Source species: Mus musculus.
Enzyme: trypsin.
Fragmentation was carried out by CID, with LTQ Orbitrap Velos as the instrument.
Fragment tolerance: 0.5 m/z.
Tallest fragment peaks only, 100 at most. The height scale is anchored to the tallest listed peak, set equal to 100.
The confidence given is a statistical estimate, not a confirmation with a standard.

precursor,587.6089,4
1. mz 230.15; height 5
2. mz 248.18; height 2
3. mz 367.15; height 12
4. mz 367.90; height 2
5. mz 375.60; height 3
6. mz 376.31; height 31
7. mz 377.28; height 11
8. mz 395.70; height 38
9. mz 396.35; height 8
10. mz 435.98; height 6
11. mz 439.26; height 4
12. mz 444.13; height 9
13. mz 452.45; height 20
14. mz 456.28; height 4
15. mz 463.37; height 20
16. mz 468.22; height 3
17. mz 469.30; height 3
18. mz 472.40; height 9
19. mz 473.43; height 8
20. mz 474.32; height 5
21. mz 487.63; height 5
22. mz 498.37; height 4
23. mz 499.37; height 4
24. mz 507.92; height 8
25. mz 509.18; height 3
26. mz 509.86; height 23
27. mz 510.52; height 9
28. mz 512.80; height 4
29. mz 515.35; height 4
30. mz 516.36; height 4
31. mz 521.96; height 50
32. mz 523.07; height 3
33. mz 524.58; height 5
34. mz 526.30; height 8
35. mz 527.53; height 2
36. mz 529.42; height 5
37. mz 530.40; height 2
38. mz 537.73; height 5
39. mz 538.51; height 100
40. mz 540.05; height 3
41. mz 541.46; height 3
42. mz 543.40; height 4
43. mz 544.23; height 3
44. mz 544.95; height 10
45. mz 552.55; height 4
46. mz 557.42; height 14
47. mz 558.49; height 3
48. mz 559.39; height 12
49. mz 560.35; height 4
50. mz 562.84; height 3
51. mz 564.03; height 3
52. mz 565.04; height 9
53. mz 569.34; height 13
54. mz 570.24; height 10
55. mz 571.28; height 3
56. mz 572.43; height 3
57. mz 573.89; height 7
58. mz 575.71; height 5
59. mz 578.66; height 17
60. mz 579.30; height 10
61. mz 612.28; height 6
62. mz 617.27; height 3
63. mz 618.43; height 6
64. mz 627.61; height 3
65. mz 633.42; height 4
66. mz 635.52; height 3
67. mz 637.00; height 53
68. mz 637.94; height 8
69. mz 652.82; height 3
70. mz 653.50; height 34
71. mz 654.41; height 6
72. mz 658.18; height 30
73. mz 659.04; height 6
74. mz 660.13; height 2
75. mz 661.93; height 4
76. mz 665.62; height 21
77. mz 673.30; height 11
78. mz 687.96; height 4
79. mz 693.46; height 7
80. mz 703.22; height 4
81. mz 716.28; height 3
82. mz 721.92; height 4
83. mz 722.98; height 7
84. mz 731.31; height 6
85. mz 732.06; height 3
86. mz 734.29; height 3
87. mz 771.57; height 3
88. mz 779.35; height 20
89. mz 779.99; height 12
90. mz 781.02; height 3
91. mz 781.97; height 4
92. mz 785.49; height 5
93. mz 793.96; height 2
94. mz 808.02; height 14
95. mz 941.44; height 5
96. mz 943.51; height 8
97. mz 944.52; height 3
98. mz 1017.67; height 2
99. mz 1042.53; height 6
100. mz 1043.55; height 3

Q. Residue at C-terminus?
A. K, lysine.

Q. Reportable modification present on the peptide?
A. Modified: yes (a TMT 6/10/11-plex tag on the N-terminus, a TMT 6/10/11-plex tag on K15 and a TMT 6/10/11-plex tag on K16).

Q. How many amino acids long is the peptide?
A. Length: 16 residues.

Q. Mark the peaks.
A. 376.31 is y1 +K[+229.1629]; 395.70 is y3^2 +GK[+229.1629]; 452.45 is y4^2 +I; 509.86 is y5^2 +D; 538.51 is y6^2 +G; 653.50 is y8^2 +MV; 673.30 is y15^3; 557.42 is b3 +[+229.1629]-TLL; 785.49 is b5 +PM; 472.40 is b7^2 +TG; 1042.53 is b8 +V; 637.00 is b10^2 +MV; 665.62 is b11^2 +G; 779.35 is b13^2 +DI; 808.02 is b14^2 +G; 521.96 is b8^2 or y11^3; 377.28 is y1+i; 558.49 is b3+i; 1043.55 is b8+i

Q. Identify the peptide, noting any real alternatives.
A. [+229.1629]-TLLPMTGVMVGDIGK[+229.1629]K[+229.1629], 99%

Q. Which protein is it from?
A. Peroxisomal acyl-coenzyme A oxidase 3 (Acox3, Q9EPL9), residues 235 to 250.

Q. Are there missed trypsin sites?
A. 1; cleavage was missed after K15.